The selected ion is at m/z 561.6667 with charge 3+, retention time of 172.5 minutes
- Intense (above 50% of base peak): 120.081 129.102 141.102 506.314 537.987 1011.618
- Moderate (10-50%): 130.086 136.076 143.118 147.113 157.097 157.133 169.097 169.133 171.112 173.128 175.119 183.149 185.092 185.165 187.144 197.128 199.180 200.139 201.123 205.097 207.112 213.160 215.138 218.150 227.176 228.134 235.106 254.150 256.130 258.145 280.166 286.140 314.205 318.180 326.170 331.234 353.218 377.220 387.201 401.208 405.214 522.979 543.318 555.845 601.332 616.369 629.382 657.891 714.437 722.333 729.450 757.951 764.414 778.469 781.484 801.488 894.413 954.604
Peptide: APSLGFVPLK(cam)GDILAK
Estimated confidence: 70%
Alternatives: none found
Peak assignments:
- 120.08: imm F
- 129.10: y1-H2O
- 130.09: y1-NH3
- 141.10: a2
- 143.12: int(LG-CO)
- 147.11: y1
- 157.10: int(PS-CO)
- 169.10: b2
- 169.13: int(VP-CO)
- 171.11: int(LG)
- 185.09: int(PS)
- 197.13: int(VP)
- 199.18: int(IL-CO)
- 200.14: y2-H2O
- 201.12: y2-NH3
- 205.10: int(GF)
- 218.15: y2
- 227.18: int(IL)
- 228.13: a3
- 256.13: b3
- 258.15: int(SLG)
- 286.14: int(GDI)
- 314.21: y3-NH3
- 318.18: int(LGF)
- 331.23: y3
- 405.21: int(SLGF)
- 506.31: y9++
- 537.99: y15+++
- 555.85: y10++
- 601.33: int(PSLGFV)
- 616.37: y6
- 629.38: y11++
- 657.89: y12++
- 714.44: y13++
- 757.95: y14++
- 801.49: y7
- 1011.62: y9

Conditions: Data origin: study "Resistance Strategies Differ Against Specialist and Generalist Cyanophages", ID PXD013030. Recorded for this sample: organism: Synechococcus; treatment: cyanophage infection. Digestion: trypsin. Instrument and fragmentation method: Q Exactive, HCD.